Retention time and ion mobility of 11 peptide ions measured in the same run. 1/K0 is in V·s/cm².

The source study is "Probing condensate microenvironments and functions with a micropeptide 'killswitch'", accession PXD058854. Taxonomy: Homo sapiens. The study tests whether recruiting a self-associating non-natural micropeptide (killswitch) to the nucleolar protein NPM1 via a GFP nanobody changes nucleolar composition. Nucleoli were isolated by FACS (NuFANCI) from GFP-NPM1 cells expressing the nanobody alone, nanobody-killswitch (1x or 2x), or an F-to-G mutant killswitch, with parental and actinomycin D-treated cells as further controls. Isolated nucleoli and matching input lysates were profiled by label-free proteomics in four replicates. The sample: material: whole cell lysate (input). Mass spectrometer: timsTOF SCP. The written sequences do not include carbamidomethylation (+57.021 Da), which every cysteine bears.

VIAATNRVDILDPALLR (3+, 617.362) RT 45.7 min; 1/K0 = 0.867
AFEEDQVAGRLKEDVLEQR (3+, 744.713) RT 36.3 min; 1/K0 = 0.992
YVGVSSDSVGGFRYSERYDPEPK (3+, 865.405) RT 31.2 min; 1/K0 = 1.023
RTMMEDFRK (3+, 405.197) RT 17.2 min; 1/K0 = 0.718
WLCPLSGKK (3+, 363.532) RT 26.3 min; 1/K0 = 0.681
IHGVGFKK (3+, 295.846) RT 12.6 min; 1/K0 = 0.652
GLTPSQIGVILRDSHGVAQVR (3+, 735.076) RT 41.5 min; 1/K0 = 0.955
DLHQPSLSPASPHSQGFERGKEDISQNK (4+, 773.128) RT 22.5 min; 1/K0 = 0.968
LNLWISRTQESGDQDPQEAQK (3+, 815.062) RT 33.0 min; 1/K0 = 0.939
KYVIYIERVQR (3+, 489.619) RT 25.7 min; 1/K0 = 0.804
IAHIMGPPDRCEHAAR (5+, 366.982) RT 15.8 min; 1/K0 = 0.715